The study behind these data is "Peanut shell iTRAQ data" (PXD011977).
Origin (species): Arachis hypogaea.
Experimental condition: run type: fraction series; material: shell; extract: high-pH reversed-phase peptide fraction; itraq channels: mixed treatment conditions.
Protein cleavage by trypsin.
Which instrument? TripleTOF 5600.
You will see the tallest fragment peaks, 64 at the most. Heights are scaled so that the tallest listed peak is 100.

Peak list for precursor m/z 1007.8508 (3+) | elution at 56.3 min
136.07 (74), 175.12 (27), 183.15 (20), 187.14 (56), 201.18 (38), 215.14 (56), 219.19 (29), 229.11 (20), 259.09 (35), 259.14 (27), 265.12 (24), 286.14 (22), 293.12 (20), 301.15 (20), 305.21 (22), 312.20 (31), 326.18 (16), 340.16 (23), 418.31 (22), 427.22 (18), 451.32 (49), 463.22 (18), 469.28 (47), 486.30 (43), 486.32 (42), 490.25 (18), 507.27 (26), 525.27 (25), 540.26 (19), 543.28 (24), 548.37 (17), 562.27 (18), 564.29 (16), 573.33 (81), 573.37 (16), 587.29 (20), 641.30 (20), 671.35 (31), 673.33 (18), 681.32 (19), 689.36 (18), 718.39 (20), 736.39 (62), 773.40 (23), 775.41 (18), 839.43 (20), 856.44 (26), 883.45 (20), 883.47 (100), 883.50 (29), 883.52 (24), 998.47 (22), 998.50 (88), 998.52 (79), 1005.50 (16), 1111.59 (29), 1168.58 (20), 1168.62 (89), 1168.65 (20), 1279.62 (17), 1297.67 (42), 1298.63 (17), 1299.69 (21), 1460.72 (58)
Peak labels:
883.47 y7
1168.62 y10
998.50 y8
573.33 y5
136.07 Imm-Y
736.39 y6
1460.72 y12
215.14 b2
187.14 a2
469.28 y4-NH3
486.30 y4
312.20 PIT internal
671.35 b7-H2O
1111.59 y9
175.12 y1
259.14 y2-NH3
543.28 b6-H2O
286.14 GID internal
718.39 y6-H2O
490.25 b5
689.36 b7
463.22 LYEG internal
1279.62 y11-H2O
Candidates:
  TLSSTAQTTIEIDSLYEGIDFYSPITR (fairly high, 90%)
Modified residues: none | Formula: C134H209N31O48 | Theoretical neutral mass: 3020.4866 Da | Share of listed intensity explained: 51% | Backbone bonds with an ion: 12 of 26 | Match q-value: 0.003 | Precursor neutral mass: 3020.531 Da | Stretches of unproven order: T1-L2, S3-T5, A6-Q7, T8-L15, Y16-E17, P24-T26